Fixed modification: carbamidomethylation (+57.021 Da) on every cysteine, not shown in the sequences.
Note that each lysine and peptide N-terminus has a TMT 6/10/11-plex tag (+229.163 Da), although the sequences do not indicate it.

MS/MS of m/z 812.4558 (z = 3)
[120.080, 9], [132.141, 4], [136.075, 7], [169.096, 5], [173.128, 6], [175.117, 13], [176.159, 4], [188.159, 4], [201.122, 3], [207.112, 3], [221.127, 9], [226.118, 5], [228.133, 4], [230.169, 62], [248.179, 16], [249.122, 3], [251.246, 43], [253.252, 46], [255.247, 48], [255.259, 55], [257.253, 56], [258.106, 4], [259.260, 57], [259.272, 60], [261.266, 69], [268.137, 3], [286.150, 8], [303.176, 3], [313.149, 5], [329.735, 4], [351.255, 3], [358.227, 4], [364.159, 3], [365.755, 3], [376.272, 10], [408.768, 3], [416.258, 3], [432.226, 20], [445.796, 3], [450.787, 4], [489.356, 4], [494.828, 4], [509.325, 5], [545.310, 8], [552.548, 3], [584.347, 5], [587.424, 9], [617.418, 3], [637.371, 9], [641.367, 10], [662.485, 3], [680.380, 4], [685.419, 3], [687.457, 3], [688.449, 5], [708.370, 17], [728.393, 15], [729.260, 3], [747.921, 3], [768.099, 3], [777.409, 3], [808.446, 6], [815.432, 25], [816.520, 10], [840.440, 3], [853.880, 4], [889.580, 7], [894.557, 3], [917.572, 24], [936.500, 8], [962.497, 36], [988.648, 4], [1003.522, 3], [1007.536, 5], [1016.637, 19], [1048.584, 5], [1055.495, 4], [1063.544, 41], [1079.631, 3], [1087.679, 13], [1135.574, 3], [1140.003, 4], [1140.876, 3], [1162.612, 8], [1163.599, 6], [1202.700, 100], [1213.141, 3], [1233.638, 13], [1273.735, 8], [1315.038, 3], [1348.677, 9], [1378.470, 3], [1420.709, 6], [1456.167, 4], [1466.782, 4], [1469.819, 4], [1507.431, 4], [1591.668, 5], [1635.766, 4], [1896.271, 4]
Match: KAASTVADAVTFSSGPAIQR (confidence 99%)
Modifications: only the fixed ones; Matched intensity: 40%; Bond coverage: 17 of 19; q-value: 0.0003; Source protein: SEL1 protein (MGAL_10B075634, A0A8B6CM89); Position in protein: 836-855; Measured neutral mass: 2434.346 Da; Residues the ladder does not order: A3-S4, P16-A17
Ion assignments:
120.080  immonium F
175.117  y1
226.118  int GPA
230.169  cleaved tag
258.106  int ADA
286.150  y2-NH3
303.176  y2
313.149  int SGPA
329.735  b2++
408.768  b4++
416.258  y3
584.347  y5
587.424  b1
637.371  b9++
641.367  y6
728.393  y7
815.432  y8
816.520  b4
889.580  a5
917.572  b5
962.497  y9
988.648  a6
1016.637  b6
1063.544  y10
1087.679  b7
1162.612  y11
1202.700  b8
1233.638  y12
1273.735  b9
1348.677  y13

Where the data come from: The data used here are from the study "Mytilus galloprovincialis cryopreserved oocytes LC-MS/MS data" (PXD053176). Sample origin: Mytilus galloprovincialis. Conditions of this sample: material: oocytes; multiplexed conditions: seawater control, DMSO 1.5 M, ethylene glycol 1.5 M, each cryoprotectant with flash freezing or monitored slow freezing; fraction: 7. The sample was digested using trypsin. The experiment used LTQ Orbitrap Elite as its mass spectrometer.